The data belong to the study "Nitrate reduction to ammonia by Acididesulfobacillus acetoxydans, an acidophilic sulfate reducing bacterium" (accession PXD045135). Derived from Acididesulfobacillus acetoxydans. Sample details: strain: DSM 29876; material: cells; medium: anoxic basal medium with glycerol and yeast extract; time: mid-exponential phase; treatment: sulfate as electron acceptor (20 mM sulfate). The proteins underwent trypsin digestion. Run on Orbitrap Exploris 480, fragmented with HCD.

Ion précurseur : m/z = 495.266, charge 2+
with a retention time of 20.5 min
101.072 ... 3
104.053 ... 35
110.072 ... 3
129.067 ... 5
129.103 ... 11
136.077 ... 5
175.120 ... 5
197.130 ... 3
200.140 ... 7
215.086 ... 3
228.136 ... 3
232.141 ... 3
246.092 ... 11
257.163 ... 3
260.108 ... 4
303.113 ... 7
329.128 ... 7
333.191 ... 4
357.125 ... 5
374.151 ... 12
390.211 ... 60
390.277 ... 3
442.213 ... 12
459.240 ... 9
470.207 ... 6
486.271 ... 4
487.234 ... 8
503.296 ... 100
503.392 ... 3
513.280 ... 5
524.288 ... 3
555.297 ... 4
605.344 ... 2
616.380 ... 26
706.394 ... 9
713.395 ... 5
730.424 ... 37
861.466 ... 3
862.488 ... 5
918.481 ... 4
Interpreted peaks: 175.120 is y1, 232.141 is y2, 333.191 is y3, 390.211 is y4, 503.296 is y5, 616.380 is y6, 730.424 is y7, 861.466 is y8, 918.481 is y9, 129.067 is b2, 260.108 is b3, 374.151 is b4, 487.234 is b5, 486.271 is y5-NH3, 713.395 is y7-NH3, 357.125 is b4-NH3, 470.207 is b5-NH3, 101.072 is a2, 459.240 is a5, 200.140 is int NI-CO, 228.136 is int NI, 246.092 is int MN, 303.113 is int GMN, 104.053 is imm M
Match: AGMNILGTGR
P(correct): 99%
Matched intensity: 82%
Cleavages seen: 9 of 9
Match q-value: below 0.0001
From protein: HAD phosphatase, IIIA (DEACI_1528, A0A8S0Y345)
Protein's organism: Acididesulfobacillus acetoxydans
Neutral mass: 988.517 Da
Residues whose order the peaks leave open: none